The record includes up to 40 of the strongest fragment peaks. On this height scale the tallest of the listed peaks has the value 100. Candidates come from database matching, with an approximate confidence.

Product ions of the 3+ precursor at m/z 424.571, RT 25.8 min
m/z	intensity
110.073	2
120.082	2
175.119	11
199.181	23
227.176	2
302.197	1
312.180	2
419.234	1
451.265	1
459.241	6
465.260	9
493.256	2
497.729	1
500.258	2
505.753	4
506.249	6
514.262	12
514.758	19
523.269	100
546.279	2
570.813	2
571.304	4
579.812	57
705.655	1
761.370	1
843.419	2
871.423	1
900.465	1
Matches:
1) LIQRFNSTHR, probability 99%
From protein: UBX domain-containing protein 2B (UBXN2B, Q14CS0) | Residues: 269-278 | Protein's organism: Homo sapiens | Measured neutral mass: 1270.691 Da | Stretches of unproven order: F5-N6, S7-T8
Fragment annotation:
110.073	2	immonium H
120.082	2	immonium F
175.119	11	y1
199.181	23	a2
227.176	2	b2
302.197	1	unassigned
312.180	2	y2
419.234	1	unassigned
451.265	1	unassigned
459.241	6	y7++
465.260	9	unassigned
493.256	2	unassigned
497.729	1	unassigned
500.258	2	y4
505.753	4	unassigned
506.249	6	unassigned
514.262	12	y8-H2O++
514.758	19	y8-NH3++
523.269	100	y8++
546.279	2	internal-QRFN
570.813	2	y9-H2O++
571.304	4	y9-NH3++
579.812	57	y9++
705.655	1	unassigned
761.370	1	y6
843.419	2	unassigned
871.423	1	unassigned
900.465	1	unassigned

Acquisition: Sample origin: Homo sapiens. Proteins were proteolysed with trypsin. Precursor fragmentation: HCD.